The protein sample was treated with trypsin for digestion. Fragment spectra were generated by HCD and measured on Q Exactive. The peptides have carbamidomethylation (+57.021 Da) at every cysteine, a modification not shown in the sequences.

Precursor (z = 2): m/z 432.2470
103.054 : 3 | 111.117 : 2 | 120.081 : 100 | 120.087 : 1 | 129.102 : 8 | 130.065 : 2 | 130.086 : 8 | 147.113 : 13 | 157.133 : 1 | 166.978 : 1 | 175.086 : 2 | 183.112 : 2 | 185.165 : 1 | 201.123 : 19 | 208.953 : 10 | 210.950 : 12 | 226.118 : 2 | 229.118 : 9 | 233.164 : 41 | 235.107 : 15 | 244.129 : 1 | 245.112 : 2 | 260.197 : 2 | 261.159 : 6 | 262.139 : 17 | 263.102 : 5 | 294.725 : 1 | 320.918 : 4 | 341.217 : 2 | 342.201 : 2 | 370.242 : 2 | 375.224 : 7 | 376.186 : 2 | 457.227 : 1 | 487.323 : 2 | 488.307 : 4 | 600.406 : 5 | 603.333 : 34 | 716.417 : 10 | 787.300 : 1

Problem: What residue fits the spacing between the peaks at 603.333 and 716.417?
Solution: Difference 113.084, in line with leucine or isoleucine (L/I) (residue mass 113.084).

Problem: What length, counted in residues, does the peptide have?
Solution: It contains 7 residues.

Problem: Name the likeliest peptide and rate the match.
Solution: FIDILDK
Est. probability: 0.99

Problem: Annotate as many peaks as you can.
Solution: 120.081: Imm-F | 129.102: y1-H2O+ | 130.086: y1-NH3+ | 147.113: y1+ | 201.123: internal ID-CO | 229.118: internal ID | 233.164: a2+ | 244.129: y2-H2O+ | 245.112: y2-NH3+ | 261.159: b2+ | 262.139: y2+ | 342.201: internal IDI | 375.224: y3+ | 376.186: b3+ | 457.227: internal DILD | 488.307: y4+ | 603.333: y5+ | 716.417: y6+